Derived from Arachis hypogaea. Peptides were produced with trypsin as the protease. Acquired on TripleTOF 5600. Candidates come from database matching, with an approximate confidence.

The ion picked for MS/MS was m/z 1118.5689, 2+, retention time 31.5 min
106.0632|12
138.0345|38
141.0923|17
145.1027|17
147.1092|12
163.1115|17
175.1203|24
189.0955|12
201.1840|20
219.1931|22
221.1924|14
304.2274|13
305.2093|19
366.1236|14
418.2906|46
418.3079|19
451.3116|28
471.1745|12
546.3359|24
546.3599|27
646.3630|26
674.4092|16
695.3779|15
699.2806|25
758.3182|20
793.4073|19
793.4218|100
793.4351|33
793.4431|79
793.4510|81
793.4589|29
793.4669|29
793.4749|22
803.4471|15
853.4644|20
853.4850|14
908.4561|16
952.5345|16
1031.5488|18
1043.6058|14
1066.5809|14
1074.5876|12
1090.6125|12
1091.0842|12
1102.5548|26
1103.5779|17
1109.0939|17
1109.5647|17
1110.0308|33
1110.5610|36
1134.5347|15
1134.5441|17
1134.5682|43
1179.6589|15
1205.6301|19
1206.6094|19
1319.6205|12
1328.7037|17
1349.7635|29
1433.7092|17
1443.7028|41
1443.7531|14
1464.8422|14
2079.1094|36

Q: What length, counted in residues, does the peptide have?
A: Residues: 16.

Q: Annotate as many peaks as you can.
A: y1 (175.1203), y5 (646.3630), y6 (793.4351), y7 (908.4561), y9 (1134.5682), y11 (1319.6205), y12 (1433.7092), b1 (418.2906), b2 (546.3599), b3 (674.4092), b4 (803.4471), b6 (1031.5488), b10 (1443.7028), p-H2O++ (1109.5647)

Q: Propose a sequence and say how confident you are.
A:
1. [+304.2054]-IQQENNAPEDFPNFIR, 0.99